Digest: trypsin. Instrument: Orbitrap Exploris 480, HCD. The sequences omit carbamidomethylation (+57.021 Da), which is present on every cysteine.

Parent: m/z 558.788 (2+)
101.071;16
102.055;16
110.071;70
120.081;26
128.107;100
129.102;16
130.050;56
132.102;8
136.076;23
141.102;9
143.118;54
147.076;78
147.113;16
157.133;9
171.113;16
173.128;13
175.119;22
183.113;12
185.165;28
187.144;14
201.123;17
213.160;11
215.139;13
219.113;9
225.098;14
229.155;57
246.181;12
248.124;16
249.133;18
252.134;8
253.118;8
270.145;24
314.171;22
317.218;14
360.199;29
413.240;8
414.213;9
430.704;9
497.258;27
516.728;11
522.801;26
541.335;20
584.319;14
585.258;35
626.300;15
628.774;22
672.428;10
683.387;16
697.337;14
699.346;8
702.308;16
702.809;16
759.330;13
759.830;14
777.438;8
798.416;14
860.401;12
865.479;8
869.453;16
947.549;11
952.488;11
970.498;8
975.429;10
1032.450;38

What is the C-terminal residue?
Glutamine (Q).

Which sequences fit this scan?
1) GIIYHVDATQ | very high

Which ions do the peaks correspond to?
101.07  Imm-Q
110.07  Imm-H
130.05  y1-NH3
136.08  Imm-Y
143.12  a2
147.08  y1
171.11  b2
248.12  y2
414.21  internal IYH
584.32  b5
683.39  b6
798.42  b7
869.45  b8
952.49  b9-H2O
970.50  b9